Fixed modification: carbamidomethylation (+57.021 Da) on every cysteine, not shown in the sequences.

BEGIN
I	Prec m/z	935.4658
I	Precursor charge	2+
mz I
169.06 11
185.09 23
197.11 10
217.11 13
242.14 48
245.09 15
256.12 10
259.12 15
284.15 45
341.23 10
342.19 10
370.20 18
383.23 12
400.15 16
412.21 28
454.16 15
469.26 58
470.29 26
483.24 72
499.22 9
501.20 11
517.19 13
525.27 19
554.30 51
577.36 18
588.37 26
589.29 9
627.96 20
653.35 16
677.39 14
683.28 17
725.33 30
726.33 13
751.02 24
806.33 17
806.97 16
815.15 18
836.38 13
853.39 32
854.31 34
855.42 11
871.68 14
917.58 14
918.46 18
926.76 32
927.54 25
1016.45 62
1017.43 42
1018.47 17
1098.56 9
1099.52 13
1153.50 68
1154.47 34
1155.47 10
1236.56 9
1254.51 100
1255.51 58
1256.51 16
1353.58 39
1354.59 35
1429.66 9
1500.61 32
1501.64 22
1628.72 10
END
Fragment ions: y1 (185.09), b3 (242.14), a4 (342.19), b4 (370.20), y4-H2O (483.24), b5-H2O (499.22), y4 (501.20), b5 (517.19), y9++ (577.36), y5 or a6 (588.37), y10++ (627.96), y11++ (677.39), y6 (725.33), y6 isotope (726.33), y12++ (751.02), y13++ (815.15), b8-H2O or y7-NH3 (836.38), y7 (853.39), b8 (854.31), b8 isotope (855.42), y14++ (871.68), precursor-H2O++ (926.76), y8 (1016.45), y9 (1153.50), y9 isotope (1154.47), y10-H2O (1236.56), y10 (1254.51), y10 isotope (1255.51), y11 (1353.58), y11 isotope (1354.59), y12 (1500.61), y12 isotope (1501.64), y13 (1628.72)
Ranked matches:
1. GAIQFVTHYQHSSTQR(+10) (confident)
Calculated monoisotopic mass: 1868.9157 Da | Matched intensity: 62% | Backbone bonds with an ion: 11 of 15 | Source protein: Protein transport protein Sec23B (SEC23B, Q15437) | Position in protein: 479-494 | Neutral mass: 1868.917 Da

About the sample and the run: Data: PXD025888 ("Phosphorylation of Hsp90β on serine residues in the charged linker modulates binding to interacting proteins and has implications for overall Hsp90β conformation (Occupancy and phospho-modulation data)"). Derived from Homo sapiens. MS/MS acquired on Orbitrap Fusion. Fragments were measured at unit resolution, so match them within 0.5 m/z.